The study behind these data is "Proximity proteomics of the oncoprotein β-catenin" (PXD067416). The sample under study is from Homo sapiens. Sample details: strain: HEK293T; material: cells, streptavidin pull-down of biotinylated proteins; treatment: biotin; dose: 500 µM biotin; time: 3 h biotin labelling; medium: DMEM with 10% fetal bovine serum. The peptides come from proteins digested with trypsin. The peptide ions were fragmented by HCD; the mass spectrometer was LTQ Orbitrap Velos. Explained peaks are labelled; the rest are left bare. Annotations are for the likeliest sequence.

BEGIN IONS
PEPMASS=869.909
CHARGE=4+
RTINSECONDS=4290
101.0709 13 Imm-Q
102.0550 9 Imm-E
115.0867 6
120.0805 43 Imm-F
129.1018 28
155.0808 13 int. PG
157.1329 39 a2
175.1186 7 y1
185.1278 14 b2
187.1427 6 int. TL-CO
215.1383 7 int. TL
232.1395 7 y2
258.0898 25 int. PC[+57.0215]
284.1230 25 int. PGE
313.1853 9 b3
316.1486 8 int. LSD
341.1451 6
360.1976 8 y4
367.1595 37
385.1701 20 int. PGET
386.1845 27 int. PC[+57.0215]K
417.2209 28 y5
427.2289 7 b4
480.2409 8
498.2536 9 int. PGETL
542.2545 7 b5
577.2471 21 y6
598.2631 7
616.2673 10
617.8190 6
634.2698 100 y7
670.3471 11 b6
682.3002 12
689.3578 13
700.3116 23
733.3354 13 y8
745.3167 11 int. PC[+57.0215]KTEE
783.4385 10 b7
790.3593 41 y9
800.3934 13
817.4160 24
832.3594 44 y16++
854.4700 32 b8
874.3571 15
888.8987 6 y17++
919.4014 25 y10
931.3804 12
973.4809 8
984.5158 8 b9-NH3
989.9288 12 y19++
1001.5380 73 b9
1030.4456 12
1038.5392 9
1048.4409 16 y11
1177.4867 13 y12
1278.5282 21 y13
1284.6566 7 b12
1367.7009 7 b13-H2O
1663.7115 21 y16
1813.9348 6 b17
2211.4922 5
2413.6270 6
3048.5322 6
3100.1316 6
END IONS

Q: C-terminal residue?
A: Arginine (R).

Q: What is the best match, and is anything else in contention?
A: AIQNDKLAFPGETLSDIPC[+57.0215]KTEEEGVGC[+57.0215]GGAGR [90%]

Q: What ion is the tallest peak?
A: m/z 634.2698 = y7; the last 7 residues (GCGGAGR), charge 1+.

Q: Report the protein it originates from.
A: Chromatin assembly factor 1 subunit A (CHAF1A, Q13111), residues 163 to 195.

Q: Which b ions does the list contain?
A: b2, b3, b4, b5, b6, b7, b8, b9, b12 and b17.

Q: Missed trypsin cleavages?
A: 2 in total, after K6 and K20.